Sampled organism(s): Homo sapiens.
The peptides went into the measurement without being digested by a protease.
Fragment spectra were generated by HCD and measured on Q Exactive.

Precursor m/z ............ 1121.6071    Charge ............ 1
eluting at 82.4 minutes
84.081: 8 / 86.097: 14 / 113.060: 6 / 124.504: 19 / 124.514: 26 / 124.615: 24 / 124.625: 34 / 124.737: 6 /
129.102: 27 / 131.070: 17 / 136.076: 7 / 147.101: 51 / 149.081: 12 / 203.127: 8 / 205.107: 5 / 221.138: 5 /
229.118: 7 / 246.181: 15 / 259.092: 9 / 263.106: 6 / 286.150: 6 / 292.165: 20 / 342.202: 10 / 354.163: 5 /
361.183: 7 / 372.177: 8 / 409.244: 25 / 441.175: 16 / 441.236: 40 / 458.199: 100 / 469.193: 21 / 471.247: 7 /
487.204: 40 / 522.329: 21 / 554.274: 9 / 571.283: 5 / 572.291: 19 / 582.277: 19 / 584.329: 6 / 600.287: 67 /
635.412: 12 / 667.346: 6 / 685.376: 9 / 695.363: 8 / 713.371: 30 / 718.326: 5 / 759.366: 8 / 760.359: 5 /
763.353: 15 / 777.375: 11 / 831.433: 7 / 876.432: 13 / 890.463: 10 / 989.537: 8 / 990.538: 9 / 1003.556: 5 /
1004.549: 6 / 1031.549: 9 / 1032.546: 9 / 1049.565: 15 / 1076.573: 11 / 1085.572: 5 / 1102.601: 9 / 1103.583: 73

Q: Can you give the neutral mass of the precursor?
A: By the relation M = (m/z − 1.00728) × 1, M is 1120.600 Da.

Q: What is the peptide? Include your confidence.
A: EELDIIYKV, 0.99

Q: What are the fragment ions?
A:
K-NH3 immonium: 84.081
L/I immonium: 86.097
Y immonium: 136.076
y(2): 246.181
b(2): 259.092
internal LDI: 342.202
b(3): 372.177
y(3): 409.244
b(4)-H2O: 469.193
internal ELDI: 471.247
b(4): 487.204
y(4): 522.329
a(5): 572.291
b(5)-H2O: 582.277
b(5): 600.287
y(5): 635.412
a(6): 685.376
b(6)-H2O: 695.363
b(6): 713.371
b(7): 876.432

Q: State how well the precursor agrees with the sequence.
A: Using the theoretical m/z of 1121.6089, one obtains an error of -1.6 ppm.